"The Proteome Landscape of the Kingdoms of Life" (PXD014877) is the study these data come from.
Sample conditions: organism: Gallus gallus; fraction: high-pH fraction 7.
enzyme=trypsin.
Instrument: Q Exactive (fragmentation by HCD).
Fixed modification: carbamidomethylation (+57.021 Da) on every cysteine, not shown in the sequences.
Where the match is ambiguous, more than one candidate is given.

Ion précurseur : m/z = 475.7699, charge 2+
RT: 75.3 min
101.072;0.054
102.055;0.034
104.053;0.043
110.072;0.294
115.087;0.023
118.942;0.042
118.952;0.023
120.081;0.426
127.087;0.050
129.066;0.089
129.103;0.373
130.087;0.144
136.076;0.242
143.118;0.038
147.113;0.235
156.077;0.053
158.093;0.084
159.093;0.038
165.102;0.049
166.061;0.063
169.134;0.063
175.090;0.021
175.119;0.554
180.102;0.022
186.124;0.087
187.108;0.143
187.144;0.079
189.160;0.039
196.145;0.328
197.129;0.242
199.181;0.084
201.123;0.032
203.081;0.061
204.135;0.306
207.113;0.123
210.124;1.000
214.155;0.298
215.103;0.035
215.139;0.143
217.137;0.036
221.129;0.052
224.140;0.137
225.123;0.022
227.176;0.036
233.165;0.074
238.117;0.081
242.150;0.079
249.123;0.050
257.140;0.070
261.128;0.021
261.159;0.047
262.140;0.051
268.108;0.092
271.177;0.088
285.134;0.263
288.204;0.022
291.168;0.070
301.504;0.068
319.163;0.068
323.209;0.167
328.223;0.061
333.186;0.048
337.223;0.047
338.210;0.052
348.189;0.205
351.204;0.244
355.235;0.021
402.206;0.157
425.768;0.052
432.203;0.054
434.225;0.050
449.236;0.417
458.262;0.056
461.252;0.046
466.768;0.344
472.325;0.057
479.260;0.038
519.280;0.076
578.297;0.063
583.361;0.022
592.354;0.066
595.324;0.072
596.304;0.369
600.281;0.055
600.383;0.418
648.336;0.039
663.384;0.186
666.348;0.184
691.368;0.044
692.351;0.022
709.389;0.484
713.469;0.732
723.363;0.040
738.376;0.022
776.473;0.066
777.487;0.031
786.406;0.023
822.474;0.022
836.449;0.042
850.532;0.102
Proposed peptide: QILFTGSGK, almost certain, 99%
Elemental formula: C43H71N11O13 | Precursor mass error: +2.1 ppm | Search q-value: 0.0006 | From protein: Ribonuclease P/MRP subunit p25 like (RPP25L, A0A8V0Y2F2) | Position in protein: 54-62 | Taxon: Gallus gallus | Precursor neutral mass: 949.525 Da | Order not shown by the fragments: none
Peaks accounted for:
101.072 a1
120.081 imm. F
129.103 y1-H2O
130.087 y1-NH3
147.113 y1
186.124 y2-H2O
187.108 y2-NH3
204.135 y2
214.155 a2
224.140 b2-H2O
225.123 y5++
242.150 b2
291.168 y3
337.223 b3-H2O
338.210 b3-NH3
348.189 y4
355.235 b3
449.236 y5
466.768 parent-H2O++
578.297 y6-H2O
596.304 y6
709.389 y7
822.474 y8